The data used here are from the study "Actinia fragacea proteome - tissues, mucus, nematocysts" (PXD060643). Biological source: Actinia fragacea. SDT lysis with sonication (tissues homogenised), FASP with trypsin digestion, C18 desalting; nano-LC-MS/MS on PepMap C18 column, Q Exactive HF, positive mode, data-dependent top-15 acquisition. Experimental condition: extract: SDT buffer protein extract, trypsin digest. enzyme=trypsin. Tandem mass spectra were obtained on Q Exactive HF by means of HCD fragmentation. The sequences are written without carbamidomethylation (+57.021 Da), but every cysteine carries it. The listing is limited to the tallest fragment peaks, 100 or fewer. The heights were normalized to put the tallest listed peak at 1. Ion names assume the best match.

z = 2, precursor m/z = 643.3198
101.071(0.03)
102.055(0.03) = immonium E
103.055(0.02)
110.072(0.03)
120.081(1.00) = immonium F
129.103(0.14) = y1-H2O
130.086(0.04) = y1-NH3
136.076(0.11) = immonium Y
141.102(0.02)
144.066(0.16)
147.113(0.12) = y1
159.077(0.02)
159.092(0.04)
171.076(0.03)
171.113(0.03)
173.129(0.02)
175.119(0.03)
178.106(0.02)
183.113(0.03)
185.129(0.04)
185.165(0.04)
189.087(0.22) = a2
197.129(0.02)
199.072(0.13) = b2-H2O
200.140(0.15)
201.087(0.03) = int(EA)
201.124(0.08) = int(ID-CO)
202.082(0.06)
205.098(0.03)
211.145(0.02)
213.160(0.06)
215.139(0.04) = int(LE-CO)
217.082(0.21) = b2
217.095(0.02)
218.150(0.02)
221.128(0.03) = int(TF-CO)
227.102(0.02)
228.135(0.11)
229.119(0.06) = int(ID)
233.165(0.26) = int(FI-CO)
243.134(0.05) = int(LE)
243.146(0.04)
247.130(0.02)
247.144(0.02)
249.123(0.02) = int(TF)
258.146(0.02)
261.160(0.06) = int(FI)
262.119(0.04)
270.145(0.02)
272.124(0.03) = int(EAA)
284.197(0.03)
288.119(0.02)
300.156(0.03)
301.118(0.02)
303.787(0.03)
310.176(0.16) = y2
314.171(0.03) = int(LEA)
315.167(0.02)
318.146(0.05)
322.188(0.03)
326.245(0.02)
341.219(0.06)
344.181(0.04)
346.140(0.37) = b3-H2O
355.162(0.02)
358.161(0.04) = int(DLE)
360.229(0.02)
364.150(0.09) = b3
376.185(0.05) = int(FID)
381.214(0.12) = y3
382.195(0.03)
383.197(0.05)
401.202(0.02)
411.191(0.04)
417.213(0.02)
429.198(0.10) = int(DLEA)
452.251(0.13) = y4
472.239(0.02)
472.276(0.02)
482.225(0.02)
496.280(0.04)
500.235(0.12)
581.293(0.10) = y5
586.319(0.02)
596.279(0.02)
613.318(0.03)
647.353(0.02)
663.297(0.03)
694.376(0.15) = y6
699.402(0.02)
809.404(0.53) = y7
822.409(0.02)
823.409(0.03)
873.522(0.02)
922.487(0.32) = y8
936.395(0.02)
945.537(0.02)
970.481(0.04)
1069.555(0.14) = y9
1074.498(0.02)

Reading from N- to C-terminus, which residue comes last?
K = lysine.

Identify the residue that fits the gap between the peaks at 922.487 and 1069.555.
The residue matching the gap of 147.068 is phenylalanine (F), residue mass 147.068.

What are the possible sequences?
1. DTFIDLEAAYK | very strong, 99%